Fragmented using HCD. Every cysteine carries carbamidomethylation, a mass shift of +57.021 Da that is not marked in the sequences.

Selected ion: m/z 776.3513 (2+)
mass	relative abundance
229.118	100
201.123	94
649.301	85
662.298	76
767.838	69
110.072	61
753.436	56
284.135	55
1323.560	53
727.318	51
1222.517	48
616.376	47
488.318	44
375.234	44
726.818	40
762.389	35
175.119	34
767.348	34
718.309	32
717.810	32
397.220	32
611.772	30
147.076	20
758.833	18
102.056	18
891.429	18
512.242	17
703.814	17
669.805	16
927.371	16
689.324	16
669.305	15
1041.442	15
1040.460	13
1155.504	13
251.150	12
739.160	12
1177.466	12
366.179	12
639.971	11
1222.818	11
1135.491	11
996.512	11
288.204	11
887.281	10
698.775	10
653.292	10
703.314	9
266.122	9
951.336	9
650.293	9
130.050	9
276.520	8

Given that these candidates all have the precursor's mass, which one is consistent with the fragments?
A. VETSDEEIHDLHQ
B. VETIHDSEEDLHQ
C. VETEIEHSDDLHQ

A.

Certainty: 0.99
Peak labels: y1 = 147.076; y2 = 284.135; y3 = 397.220; y4 = 512.242; y5 = 649.301; y6 = 762.389; y7 = 891.429; y9 = 1135.491; y10 = 1222.517; y10++ = 611.772; y11 = 1323.560; y11++ = 662.298; y12++ = 726.818; b2 = 229.118; b9 = 1040.460; b12++ = 703.314; y1-NH3 = 130.050; y2-H2O = 266.122; y11-H2O++ = 653.292; y12-H2O++ = 717.810; y12-NH3++ = 718.309; a2 = 201.123; precursor-H2O++ = 767.348; precursor-NH3++ = 767.838; internal-IH = 251.150; internal-IHD = 366.179; imm(E) = 102.056; imm(H) = 110.072; y12++ iso1 = 727.318